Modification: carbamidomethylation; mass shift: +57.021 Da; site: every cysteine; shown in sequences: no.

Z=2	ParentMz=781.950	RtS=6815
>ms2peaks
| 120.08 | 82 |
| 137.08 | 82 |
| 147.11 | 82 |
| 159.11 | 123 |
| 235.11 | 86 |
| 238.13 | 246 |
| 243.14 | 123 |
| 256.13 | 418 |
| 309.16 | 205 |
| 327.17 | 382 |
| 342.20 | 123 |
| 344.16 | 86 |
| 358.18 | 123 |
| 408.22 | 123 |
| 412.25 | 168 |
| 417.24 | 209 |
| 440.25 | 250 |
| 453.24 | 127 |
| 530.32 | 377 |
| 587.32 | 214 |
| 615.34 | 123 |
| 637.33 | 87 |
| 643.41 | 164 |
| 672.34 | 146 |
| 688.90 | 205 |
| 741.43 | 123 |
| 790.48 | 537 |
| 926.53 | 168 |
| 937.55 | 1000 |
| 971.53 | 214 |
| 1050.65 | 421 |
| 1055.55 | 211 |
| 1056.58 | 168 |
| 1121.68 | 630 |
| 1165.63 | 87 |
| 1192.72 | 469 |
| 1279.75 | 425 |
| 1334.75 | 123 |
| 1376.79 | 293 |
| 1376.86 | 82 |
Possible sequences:
1) SVPSAALFFILLER, 99%
PTMs: none | Formula: C75H119N17O19 | Intensity explained: 61% | Cleavages seen: 10 of 13 | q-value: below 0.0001 | Neutral mass: 1561.885 Da | Order not fixed by the main ion series: S1-V2, L12-R14
Fragment annotation:
y3	417.24
y4	530.32
y5	643.41
y6	790.48
y7	937.55
y8	1050.65
y9	1121.68
y10	1192.72
y11	1279.75
y12	1376.79
y12++	688.90
internal PSAA	327.17
internal PSAAL	440.25
internal PSAALF	587.32
immonium F	120.08

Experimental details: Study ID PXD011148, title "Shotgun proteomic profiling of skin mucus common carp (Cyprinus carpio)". The sample comes from Cyprinus carpio. The protein sample was treated with trypsin for digestion. Instrument = TripleTOF 5600.